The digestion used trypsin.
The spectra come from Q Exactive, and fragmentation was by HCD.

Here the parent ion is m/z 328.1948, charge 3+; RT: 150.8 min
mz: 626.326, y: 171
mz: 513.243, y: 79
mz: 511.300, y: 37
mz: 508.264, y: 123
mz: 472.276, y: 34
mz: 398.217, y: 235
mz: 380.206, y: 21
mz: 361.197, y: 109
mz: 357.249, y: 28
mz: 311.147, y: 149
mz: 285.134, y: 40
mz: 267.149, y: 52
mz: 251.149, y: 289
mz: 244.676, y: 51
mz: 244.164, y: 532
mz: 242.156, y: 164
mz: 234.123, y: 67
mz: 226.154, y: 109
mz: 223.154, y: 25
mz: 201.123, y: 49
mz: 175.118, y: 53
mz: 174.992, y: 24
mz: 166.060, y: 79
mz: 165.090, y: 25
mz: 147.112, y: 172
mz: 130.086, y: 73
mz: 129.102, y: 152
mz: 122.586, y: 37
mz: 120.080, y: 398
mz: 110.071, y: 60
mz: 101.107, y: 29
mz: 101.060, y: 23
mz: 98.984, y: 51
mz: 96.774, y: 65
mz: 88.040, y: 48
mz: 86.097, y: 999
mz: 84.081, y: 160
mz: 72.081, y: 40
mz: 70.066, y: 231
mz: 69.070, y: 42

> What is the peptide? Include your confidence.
{"IHFLDIPK": "near certain, 99%"}

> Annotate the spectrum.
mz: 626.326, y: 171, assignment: b5
mz: 513.243, y: 79, assignment: int(HFLD)
mz: 511.300, y: 37, assignment: b4
mz: 508.264, y: 123, assignment: n/a
mz: 472.276, y: 34, assignment: y4
mz: 398.217, y: 235, assignment: b3
mz: 380.206, y: 21, assignment: b3-H2O
mz: 361.197, y: 109, assignment: n/a
mz: 357.249, y: 28, assignment: y3
mz: 311.147, y: 149, assignment: n/a
mz: 285.134, y: 40, assignment: int(HF)
mz: 267.149, y: 52, assignment: n/a
mz: 251.149, y: 289, assignment: b2
mz: 244.676, y: 51, assignment: n/a
mz: 244.164, y: 532, assignment: y2
mz: 242.156, y: 164, assignment: n/a
mz: 234.123, y: 67, assignment: n/a
mz: 226.154, y: 109, assignment: y2-H2O
mz: 223.154, y: 25, assignment: a2
mz: 201.123, y: 49, assignment: n/a
mz: 175.118, y: 53, assignment: n/a
mz: 174.992, y: 24, assignment: n/a
mz: 166.060, y: 79, assignment: n/a
mz: 165.090, y: 25, assignment: n/a
mz: 147.112, y: 172, assignment: y1
mz: 130.086, y: 73, assignment: y1-NH3
mz: 129.102, y: 152, assignment: y1-H2O
mz: 122.586, y: 37, assignment: y2^2
mz: 120.080, y: 398, assignment: imm. F
mz: 110.071, y: 60, assignment: imm. H
mz: 101.107, y: 29, assignment: imm. K
mz: 101.060, y: 23, assignment: n/a
mz: 98.984, y: 51, assignment: n/a
mz: 96.774, y: 65, assignment: n/a
mz: 88.040, y: 48, assignment: imm. D
mz: 86.097, y: 999, assignment: imm. L/I
mz: 84.081, y: 160, assignment: imm. K-NH3
mz: 72.081, y: 40, assignment: n/a
mz: 70.066, y: 231, assignment: imm. P
mz: 69.070, y: 42, assignment: n/a

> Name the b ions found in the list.
b2, b3, b4 and b5.

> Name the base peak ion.
The peak at m/z 86.097 is the ion imm. L/I, which here means the immonium ion of leucine or isoleucine.

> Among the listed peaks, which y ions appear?
y1, y2, y3 and y4.

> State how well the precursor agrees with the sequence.
Calculated m/z 328.1955 implies an error of -2.2 ppm.